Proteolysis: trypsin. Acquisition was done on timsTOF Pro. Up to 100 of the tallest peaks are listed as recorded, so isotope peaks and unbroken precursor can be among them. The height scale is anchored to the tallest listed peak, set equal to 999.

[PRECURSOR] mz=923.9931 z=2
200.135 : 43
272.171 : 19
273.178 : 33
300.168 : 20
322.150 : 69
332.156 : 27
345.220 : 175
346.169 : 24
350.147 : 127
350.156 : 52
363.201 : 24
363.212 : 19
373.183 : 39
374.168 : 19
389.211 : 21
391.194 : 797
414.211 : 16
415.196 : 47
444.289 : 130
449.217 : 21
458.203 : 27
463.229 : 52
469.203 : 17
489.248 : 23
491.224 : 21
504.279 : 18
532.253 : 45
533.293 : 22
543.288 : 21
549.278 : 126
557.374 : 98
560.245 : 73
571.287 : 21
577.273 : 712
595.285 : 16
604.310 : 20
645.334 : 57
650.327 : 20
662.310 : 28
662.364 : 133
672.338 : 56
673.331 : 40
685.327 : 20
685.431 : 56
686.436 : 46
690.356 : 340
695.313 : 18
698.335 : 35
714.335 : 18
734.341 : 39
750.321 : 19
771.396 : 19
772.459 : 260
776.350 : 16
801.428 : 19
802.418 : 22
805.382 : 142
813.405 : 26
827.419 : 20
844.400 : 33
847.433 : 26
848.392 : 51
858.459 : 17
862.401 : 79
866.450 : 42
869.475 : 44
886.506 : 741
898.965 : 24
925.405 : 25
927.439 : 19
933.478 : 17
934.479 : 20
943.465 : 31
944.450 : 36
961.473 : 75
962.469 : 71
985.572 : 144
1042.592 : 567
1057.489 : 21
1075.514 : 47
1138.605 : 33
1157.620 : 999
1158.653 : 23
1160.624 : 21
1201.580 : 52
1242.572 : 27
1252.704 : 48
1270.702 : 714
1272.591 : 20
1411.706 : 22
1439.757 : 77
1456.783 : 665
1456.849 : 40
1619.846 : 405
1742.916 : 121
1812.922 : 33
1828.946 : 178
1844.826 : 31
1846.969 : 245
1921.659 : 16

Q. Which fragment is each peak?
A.
345.220,y3
444.289,y4
557.374,y5
685.431,y6
772.459,y7
886.506,y8
985.572,y9
1042.592,y10
1157.620,y11
1270.702,y12
1456.783,y13
1619.846,y14
391.194,b3
577.273,b4
690.356,b5
805.382,b6
862.401,b7
961.473,b8
1075.514,b9
869.475,y8-17
1439.757,y13-17
858.459,y15-17^2
373.183,b3-18
374.168,b3-17
560.245,b4-17
673.331,b5-17
844.400,b7-18
943.465,b8-18
944.450,b8-17
1272.591,b11-18
200.135,a2
363.201,a3
549.278,a4
662.364,a5
933.478,a8
1846.969,prec
272.171,internal-WI-28
300.168,internal-WI
322.150,internal-YW-28
350.147,internal-YW
415.196,internal-WID
463.229,internal-LYW
686.436,y6 isotope
962.469,b8 isotope

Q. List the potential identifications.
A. NLYWIDGVNSQIVAVR
Match probability: 99%

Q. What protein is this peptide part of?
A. Very low-density lipoprotein receptor-like (lrp13, A0A8C9ZWA4, Sander lucioperca), residues 620 to 635.

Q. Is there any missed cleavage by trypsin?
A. Count: 0.

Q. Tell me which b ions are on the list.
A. b3, b4, b5, b6, b7, b8 and b9.

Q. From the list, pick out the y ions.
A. y3, y4, y5, y6, y7, y8, y9, y10, y11, y12, y13 and y14.